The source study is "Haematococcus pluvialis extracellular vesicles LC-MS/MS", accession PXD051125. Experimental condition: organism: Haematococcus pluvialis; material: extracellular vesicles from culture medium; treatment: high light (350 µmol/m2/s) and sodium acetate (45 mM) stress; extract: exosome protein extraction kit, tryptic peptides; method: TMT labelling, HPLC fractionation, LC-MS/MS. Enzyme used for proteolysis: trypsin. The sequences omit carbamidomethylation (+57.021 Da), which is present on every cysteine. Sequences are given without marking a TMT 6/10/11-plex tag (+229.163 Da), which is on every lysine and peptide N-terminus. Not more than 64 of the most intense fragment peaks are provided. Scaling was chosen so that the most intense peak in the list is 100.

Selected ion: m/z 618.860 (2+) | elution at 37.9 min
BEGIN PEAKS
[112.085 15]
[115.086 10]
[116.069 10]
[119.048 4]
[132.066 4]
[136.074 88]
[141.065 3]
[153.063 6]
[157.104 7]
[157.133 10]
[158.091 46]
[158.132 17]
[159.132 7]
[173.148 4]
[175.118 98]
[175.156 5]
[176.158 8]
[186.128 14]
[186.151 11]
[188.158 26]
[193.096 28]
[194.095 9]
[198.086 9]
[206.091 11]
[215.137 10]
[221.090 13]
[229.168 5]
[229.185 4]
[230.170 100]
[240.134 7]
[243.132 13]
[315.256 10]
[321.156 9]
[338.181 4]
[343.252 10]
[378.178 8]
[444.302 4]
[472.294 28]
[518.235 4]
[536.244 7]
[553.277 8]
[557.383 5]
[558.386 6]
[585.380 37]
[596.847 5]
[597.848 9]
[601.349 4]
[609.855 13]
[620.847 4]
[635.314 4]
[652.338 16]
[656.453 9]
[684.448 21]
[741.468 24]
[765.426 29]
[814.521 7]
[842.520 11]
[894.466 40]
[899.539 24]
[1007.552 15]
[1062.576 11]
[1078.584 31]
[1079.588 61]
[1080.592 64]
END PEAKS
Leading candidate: LELVGTGYR
Confidence: 99%
Not ruled out: none
Modified residues: only the fixed ones
Molecular formula: C53[13C]4H94N13[15N]O16
Monoisotopic mass: 1235.7077 Da
Share of listed intensity explained: 65%
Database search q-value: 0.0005
Stretches of unproven order: none
Interpreted peaks: 112.085 [R-17 immonium] | 136.074 [Y immonium] | 158.091 [y1-17] | 175.118 [y1] | 193.096 [int(GY-28)] | 215.137 [int(EL-28)] | 221.090 [int(GY)] | 230.170 [whole tag] | 243.132 [int(EL)] | 315.256 [a1] | 321.156 [y2-17] | 338.181 [y2] | 343.252 [b1] | 378.178 [y3-17] | 444.302 [a2] | 472.294 [b2] | 536.244 [y5-17] | 553.277 [y5] | 557.383 [a3] | 585.380 [b3] | 609.855 [precursor-18^2] | 635.314 [y6-17] | 652.338 [y6] | 656.453 [a4] | 684.448 [b4] | 741.468 [b5] | 765.426 [y7] | 814.521 [a6] | 842.520 [b6] | 894.466 [y8] | 899.539 [b7]